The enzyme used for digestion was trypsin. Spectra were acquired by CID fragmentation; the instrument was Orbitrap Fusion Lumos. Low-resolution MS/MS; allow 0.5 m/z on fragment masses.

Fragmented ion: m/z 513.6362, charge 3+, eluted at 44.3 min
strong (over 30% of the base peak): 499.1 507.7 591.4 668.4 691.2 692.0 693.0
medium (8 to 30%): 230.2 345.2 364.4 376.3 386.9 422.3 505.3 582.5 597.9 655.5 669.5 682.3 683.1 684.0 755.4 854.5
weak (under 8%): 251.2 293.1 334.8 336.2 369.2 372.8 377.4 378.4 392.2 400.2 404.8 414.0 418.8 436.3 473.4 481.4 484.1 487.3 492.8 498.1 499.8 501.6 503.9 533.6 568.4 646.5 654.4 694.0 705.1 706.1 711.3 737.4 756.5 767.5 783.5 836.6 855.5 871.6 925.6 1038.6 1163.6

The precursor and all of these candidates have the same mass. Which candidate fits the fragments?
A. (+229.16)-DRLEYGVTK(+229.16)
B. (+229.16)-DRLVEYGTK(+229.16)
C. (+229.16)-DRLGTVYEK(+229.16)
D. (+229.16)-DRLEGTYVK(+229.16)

Answer: C

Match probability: 99%
Annotation: {"251.2": "b2++", "334.8": "y3++", "336.2": "b4++", "345.2": "b1", "376.3": "y1", "377.4": "y1 isotope", "386.9": "b5++", "436.3": "b6++", "473.4": "a2", "487.3": "y2-H2O", "505.3": "y2", "507.7": "precursor-H2O+++", "582.5": "b8++", "597.9": "y8++", "668.4": "y3", "669.5": "y3 isotope", "755.4": "b5-NH3", "756.5": "b5-NH3 isotope", "767.5": "y4", "854.5": "b6-NH3", "855.5": "b6-NH3 isotope", "871.6": "b6", "925.6": "y6", "1038.6": "y7", "1163.6": "b8"}